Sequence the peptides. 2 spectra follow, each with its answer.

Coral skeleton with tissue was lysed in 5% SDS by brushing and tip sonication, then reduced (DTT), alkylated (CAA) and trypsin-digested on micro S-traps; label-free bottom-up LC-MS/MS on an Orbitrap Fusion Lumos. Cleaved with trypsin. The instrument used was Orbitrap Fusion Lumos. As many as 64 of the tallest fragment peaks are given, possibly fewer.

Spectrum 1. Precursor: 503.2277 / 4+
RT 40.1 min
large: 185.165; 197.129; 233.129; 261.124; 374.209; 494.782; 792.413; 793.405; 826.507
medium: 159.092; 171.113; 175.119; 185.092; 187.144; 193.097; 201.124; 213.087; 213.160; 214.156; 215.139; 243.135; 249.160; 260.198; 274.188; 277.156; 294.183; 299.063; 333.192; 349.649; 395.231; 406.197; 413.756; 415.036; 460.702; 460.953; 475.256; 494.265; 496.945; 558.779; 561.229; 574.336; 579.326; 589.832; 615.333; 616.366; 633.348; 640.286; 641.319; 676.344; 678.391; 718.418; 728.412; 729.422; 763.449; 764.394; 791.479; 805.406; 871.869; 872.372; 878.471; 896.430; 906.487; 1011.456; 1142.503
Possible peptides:
1. GIPDGYEHMNGYGSHTFK - 0.90
Explained intensity: 11%
Annotation: 294.183 is y2, 395.231 is y3, 676.344 is y6, 896.430 is y8, 871.869 is y15(2+), 460.702 is y16(4+), 171.113 is b2, 277.156 is y2-NH3, 460.953 is y16(4+) iso1, 872.372 is y15(2+) iso1

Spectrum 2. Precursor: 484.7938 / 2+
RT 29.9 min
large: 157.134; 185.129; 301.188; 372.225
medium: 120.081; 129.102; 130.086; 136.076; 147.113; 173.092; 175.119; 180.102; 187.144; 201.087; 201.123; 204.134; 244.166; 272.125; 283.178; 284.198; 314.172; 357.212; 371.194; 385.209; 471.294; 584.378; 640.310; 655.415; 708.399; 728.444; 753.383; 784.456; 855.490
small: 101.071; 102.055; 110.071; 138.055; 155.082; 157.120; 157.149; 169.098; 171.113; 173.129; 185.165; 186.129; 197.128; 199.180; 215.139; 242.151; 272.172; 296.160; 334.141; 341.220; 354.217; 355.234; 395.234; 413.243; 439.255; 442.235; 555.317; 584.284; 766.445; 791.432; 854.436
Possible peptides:
1. IAEAIVAPGK - 0.99
Explained intensity: 74%
Annotation: 147.113 is y1, 204.134 is y2, 301.188 is y3, 372.225 is y4, 471.294 is y5, 584.378 is y6, 655.415 is y7, 784.456 is y8, 855.490 is y9, 185.129 is b2, 314.172 is b3, 385.209 is b4, 129.102 is y1-H2O, 130.086 is y1-NH3, 283.178 is y3-H2O, 354.217 is y4-H2O, 766.445 is y8-H2O, 296.160 is b3-H2O, 157.134 is a2, 357.212 is a4, 155.082 is int. PG, 169.098 is int. AP, 171.113 is int. VA, 173.092 is int. AE-CO, 201.087 is int. AE, 272.125 is int. AEA, 284.198 is int. AIV, 355.234 is int. AIVA, 413.243 is int. EAIV, 102.055 is imm(E), 186.129 is b2 iso1